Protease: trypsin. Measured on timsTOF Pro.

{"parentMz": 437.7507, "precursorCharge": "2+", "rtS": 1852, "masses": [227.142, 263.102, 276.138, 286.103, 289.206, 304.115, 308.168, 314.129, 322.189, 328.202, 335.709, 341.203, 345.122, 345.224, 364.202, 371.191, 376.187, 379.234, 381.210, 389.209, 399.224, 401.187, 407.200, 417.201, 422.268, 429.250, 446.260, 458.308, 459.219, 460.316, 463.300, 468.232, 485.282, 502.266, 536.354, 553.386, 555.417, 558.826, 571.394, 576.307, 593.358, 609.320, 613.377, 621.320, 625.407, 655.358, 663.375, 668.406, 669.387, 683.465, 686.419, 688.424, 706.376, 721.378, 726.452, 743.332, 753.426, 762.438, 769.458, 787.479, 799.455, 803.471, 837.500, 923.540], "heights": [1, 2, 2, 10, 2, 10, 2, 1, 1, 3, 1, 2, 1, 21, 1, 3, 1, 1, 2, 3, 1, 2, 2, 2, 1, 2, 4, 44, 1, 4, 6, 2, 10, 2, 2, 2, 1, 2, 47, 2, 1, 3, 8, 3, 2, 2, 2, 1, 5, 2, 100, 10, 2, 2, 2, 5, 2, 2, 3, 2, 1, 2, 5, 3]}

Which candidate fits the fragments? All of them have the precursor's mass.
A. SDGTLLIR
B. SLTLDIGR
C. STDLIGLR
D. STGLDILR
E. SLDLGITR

C fits best. Matched b and y fragment ions: 1 for A, 2 for B, 7 for C, 2 for D and 1 for E.

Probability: 0.99
Peak identities:
ion	m/z
b3-H2O	286.103
b3	304.115
y3-NH3	328.202
y3	345.224
internal DLIG	399.224
b4	417.201
y4	458.308
y5	571.394
y6-H2O	668.406
y6-NH3	669.387
y6	686.419
y7-H2O	769.458
y7	787.479